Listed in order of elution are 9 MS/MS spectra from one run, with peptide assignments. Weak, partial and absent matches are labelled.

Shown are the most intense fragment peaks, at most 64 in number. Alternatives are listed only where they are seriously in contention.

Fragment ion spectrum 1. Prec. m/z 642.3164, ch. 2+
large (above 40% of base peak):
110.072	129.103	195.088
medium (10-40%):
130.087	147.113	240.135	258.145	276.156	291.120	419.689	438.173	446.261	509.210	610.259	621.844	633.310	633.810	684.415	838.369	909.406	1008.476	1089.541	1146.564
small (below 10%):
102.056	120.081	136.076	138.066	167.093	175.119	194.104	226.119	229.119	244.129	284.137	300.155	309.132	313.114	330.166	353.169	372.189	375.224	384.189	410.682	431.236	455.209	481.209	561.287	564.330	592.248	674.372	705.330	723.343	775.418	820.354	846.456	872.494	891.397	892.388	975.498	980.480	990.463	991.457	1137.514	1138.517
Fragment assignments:
H immonium 110.072
y1-18 129.103
b2 195.088
b9 909.406
y1 147.113
y2-18 258.145
y2 276.156
b8 838.369
y11 1146.564
y4 446.261
b10 1008.476
precursor-18^2 iso1 633.810
y1-17 130.087
precursor-18^2 633.310
b4 438.173
y10 1089.541
b5 509.210
b6 610.259
b8^2 419.689
b3-18 291.120
y8 846.456
y3 375.224
b11 iso1 1138.517
y5 561.287
E immonium 102.056
a2 167.093
b11 1137.514
b3 309.132
b7 723.343
internal LD 229.119
b9-18 891.397
y7 775.418
b8-18 820.354
b9^2 455.209
b8-18^2 410.682
b6-18 592.248
a10 980.480
y9 975.498
b7-18 705.330
internal LDA 300.155
b10-17 991.457
b7-18^2 353.169
y6 674.372
b10-18 990.463
internal TLD 330.166
Proposed sequence: HGNEATLDAVEK - confident
Mods: none; Elemental formula: C53H86N16O21; Bond coverage: 11 of 11; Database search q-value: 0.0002; Protein match: Aminopeptidase (LOC116307796, A0A6P8J852); Protein positions: 751-762; Measured neutral mass: 1282.618 Da; Order not fixed by the main ion series: none

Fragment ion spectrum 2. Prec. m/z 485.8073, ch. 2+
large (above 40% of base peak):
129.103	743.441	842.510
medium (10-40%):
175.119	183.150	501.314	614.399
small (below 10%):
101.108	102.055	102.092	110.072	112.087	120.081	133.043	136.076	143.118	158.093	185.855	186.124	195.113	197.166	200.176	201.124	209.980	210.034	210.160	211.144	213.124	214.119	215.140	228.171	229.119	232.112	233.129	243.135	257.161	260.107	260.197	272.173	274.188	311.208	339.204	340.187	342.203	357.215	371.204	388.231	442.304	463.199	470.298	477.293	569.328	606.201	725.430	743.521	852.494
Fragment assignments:
y1-18 129.103
y7 842.510
y5 614.399
y4 501.314
a1 101.108
precursor-17^2 477.293
b3-18 339.204
b3-17 340.187
b3 357.215
internal LDI 342.203
a4 442.304
b4 470.298
R-17 immonium 112.087
Proposed sequence: KLDIRPTK - likely
Measured neutral mass: 969.600 Da

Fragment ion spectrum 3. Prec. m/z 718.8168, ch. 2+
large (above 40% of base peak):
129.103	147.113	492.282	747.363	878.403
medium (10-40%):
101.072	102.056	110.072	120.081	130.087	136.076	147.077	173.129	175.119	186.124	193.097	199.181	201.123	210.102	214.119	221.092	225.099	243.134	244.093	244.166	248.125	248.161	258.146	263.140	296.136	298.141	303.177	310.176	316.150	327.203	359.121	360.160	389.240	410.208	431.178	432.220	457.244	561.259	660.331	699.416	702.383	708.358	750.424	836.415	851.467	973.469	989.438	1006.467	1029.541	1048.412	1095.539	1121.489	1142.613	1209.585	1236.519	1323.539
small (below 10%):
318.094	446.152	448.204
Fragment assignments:
y6 747.363
y7 878.403
b2 201.123
y10 1236.519
y4 561.259
y1 175.119
a2 173.129
y2 303.177
y8 1006.467
y3 432.220
y5 660.331
y9 1121.489
y8-17 989.438
y11 1323.539
Q immonium 101.072
b4 431.178
E immonium 102.056
internal DDQ 359.121
b3-18 298.141
b3 316.150
internal SDD 318.094
internal SDDQ 446.152
Proposed sequence: LSDDQMSVEEQR - probable
Mods: none; Elemental formula: C56H93N17O25S; Bond coverage: 11 of 11; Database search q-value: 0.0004; Protein match: Titin-like isoform X3 (LOC116288075, A0A6P8HDK5); Protein positions: 891-902; Measured neutral mass: 1435.619 Da; Order not fixed by the main ion series: none

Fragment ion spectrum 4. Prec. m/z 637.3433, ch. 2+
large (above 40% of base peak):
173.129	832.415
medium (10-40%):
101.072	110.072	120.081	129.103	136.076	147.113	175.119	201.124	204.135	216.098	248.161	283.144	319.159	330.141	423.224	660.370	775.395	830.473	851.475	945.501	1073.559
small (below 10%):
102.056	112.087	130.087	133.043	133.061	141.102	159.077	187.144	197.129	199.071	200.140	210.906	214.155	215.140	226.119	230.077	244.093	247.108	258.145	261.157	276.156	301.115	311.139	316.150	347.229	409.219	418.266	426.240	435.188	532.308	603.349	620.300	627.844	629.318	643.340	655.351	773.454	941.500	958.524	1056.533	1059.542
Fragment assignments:
a2 173.129
y1-18 129.103
y10 1073.559
b2 201.124
y8 830.473
y1 147.113
y2 248.161
Q immonium 101.072
y6 660.370
y5 532.308
y1-17 130.087
b3 316.150
y9-17 941.500
y7 773.454
y9 958.524
y6-17 643.340
y3 347.229
y10-17 1056.533
internal DQG 301.115
y4 418.266
Proposed sequence: TVDQGLQNAVTK - confident
Mods: none; Elemental formula: C53H92N16O20; Bond coverage: 10 of 11; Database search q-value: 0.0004; Protein match: Uncharacterized protein LOC116298950 isoform X1 (LOC116298950, A0A6P8I809); Protein positions: 56-67; Measured neutral mass: 1272.672 Da; Order not fixed by the main ion series: T1-V2

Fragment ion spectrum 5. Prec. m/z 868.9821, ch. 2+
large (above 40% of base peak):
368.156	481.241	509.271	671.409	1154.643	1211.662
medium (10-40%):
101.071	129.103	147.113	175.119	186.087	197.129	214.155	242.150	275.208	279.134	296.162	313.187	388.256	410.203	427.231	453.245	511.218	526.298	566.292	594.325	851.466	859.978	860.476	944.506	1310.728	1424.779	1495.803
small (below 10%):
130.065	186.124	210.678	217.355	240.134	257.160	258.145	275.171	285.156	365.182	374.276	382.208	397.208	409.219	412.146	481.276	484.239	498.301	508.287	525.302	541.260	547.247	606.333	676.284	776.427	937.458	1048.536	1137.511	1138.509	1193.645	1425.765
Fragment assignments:
y12 1211.662
y6 671.409
y11 1154.643
b5-17 509.271
y9 944.506
a2 214.155
y1-18 129.103
b2 242.150
precursor-18^2 iso1 860.476
b4-17 410.203
precursor-18^2 859.978
b4 427.231
internal AN 186.087
b3 313.187
y2 275.208
y13 1310.728
y15 1495.803
y14 1424.779
y1 147.113
b6-17 566.292
a1 101.071
b3-17 296.162
b5 526.298
b4-18 409.219
y12^2 606.333
b5-18 508.287
internal PIGTD 484.239
b11-18 1048.536
y12-18 1193.645
a5 498.301
internal PEAVK 525.302
y3 374.276
b8-17 776.427
internal PEAV 397.208
internal ANV 285.156
Proposed sequence: QLANVGPIGTDPEAVKK - confident
Mods: none; Elemental formula: C76H129N21O25; Bond coverage: 10 of 16; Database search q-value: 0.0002; Protein match: Nesprin-1-like (LOC116308019, A0A6P8J3K3); Protein positions: 9900-9916; Measured neutral mass: 1735.950 Da; Order not fixed by the main ion series: Q1-L2, P7-I8, G9-D11, P12-A14

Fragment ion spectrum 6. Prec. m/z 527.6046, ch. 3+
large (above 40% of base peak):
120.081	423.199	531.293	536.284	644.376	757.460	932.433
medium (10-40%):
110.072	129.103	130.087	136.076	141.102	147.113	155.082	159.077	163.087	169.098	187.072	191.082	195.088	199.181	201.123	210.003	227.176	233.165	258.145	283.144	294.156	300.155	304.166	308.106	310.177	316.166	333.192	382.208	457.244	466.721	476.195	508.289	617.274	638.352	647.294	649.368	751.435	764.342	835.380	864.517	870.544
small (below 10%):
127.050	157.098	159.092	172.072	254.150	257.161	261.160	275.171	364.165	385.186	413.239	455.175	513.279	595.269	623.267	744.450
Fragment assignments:
b5 536.284
F immonium 120.081
b4 423.199
y7 932.433
y1-18 129.103
y1 147.113
Y immonium 136.076
y6 835.380
H immonium 110.072
a5 508.289
y7^2 466.721
y5 764.342
b6 649.368
y1-17 130.087
b2 195.088
y4 617.274
internal PAF 316.166
y3 457.244
b3 294.156
internal PAFC[Carbamidomethyl] 476.195
y2 310.177
internal FC[Carbamidomethyl]F 455.175
internal PAFC[Carbamidomethyl]F 623.267
Proposed sequence: HGVELLPAFC[Carbamidomethyl]FYK - confident
Mods: carbamidomethylation on C10; Elemental formula: C76H109N17O18S; Bond coverage: 11 of 12; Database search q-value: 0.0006; Protein match: Thioredoxin-like (LOC116301307, A0A6P8II32); Protein positions: 71-83; Measured neutral mass: 1579.792 Da; Order not fixed by the main ion series: H1-G2

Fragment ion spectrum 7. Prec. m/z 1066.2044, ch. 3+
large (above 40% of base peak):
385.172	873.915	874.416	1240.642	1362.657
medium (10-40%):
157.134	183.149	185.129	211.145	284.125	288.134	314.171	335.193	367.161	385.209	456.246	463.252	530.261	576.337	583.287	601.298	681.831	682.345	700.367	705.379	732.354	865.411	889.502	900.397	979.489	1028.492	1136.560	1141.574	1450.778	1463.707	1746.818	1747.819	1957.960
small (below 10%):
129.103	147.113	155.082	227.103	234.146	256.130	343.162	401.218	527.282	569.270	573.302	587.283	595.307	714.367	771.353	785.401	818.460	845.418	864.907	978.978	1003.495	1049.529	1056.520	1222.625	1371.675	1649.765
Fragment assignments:
y17^2 iso1 874.416
y17^2 873.915
y13 1362.657
b12 1240.642
internal PGET 385.172
b11 1141.574
internal PGE 284.125
y13^2 681.831
b14 1450.778
a2 157.134
y5 463.252
b3 314.171
b2 185.129
y17 iso1 1747.819
y11 1136.560
y6 576.337
y17 1746.818
internal PL-28 183.149
b5 456.246
b10 1028.492
b4 385.209
b9 900.397
y14^2 732.354
y7 705.379
y3 335.193
y14 1463.707
y9 889.502
internal PL 211.145
y8 818.460
internal EAAA 343.162
internal PG 155.082
internal PLPGET 595.307
y17-18^2 864.907
y1-18 129.103
b8 771.353
y10 1049.529
y2 234.146
y19^2 978.978
b6 527.282
y16 1649.765
internal PE 227.103
b12-18 1222.625
y1 147.113
y8-17^2 401.218
Proposed sequence: AIEAAADEEKLVPLPGETPESC[Carbamidomethyl]ALELGATSK - confident
Mods: carbamidomethylation on C22; Elemental formula: C137H226N34O51S; Bond coverage: 24 of 30; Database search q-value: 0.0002; Protein match: Talin-2-like (LOC116304195, A0A6P8IU60); Protein positions: 1087-1117; Measured neutral mass: 3195.591 Da; Order not fixed by the main ion series: A1-I2, D7-E8, P13-L14, G16-E17, P19-E20, G27-A28

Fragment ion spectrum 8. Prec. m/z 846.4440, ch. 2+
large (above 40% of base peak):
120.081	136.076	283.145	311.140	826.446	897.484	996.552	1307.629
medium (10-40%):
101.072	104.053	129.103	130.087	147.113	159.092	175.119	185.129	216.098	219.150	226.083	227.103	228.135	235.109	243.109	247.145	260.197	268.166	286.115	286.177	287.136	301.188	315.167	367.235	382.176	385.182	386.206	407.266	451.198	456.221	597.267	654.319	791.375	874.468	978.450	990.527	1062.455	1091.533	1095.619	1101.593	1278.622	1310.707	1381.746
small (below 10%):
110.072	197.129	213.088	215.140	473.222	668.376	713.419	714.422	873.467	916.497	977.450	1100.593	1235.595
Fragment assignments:
F immonium 120.081
a2 283.145
y9 996.552
b2 311.140
y8 897.484
Y immonium 136.076
y7 826.446
y10 1095.619
b3 382.176
Q immonium 101.072
y1 147.113
y1-18 129.103
internal SQ 216.098
internal ASQV 386.206
y12 1310.707
y3 407.266
internal YA 235.109
b5 597.267
y1-17 130.087
y13 1381.746
internal ASQ 287.136
internal QV 228.135
y2 260.197
internal SQV 315.167
b4-18 451.198
y5 668.376
Proposed sequence: FYASQVVAGTNFFIK - confident
Mods: none; Elemental formula: C82H118N18O21; Bond coverage: 10 of 14; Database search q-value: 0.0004; Protein match: Cystatin-B-like (LOC116289937, A0A6P8HAV4); Protein positions: 42-56; Measured neutral mass: 1690.873 Da; Order not fixed by the main ion series: F1-Y2, S4-Q5, G9-T10, N11-F12

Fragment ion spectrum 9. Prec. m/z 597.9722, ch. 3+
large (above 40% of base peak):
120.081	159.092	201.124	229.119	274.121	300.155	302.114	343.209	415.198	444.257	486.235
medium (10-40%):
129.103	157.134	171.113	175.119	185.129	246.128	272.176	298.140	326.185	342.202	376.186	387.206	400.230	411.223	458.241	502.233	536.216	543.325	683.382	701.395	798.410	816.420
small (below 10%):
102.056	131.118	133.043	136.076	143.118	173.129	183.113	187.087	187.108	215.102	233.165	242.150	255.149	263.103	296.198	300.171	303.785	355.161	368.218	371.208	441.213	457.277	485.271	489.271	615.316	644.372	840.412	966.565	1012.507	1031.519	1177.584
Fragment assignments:
a2 201.124
b2 229.119
y4 444.257
F immonium 120.081
y3 343.209
y5 543.325
y7 701.395
y1 175.119
y8 816.420
y3-17 326.185
y8-18 798.410
internal ILC[Carbamidomethyl] 387.206
b4 502.233
internal C[Carbamidomethyl]LFD 536.216
b3 342.202
internal LFD 376.186
y7-18 683.382
C(cam) immonium 133.043
y10-18 1012.507
y6 644.372
b5 615.316
y11 1177.584
Proposed sequence: DILC[Carbamidomethyl]LFDVDGTVTPAR - confident
Mods: carbamidomethylation on C4; Elemental formula: C78H126N20O26S; Bond coverage: 11 of 15; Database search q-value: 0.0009; Protein match: Phosphomannomutase (LOC116291174, A0A6P8HNG2); Protein positions: 8-23; Measured neutral mass: 1790.895 Da; Order not fixed by the main ion series: D1-I2, F6-V8, P14-A15

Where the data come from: Taxon: Actinia fragacea. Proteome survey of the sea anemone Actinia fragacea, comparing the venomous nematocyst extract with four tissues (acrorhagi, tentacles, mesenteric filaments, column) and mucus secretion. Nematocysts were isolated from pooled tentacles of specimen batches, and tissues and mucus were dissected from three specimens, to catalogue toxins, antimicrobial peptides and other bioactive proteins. Recorded for this sample: extract: SDT buffer protein extract, trypsin digest. For digestion, trypsin was used. Spectra were acquired by HCD fragmentation; the instrument was Q Exactive HF.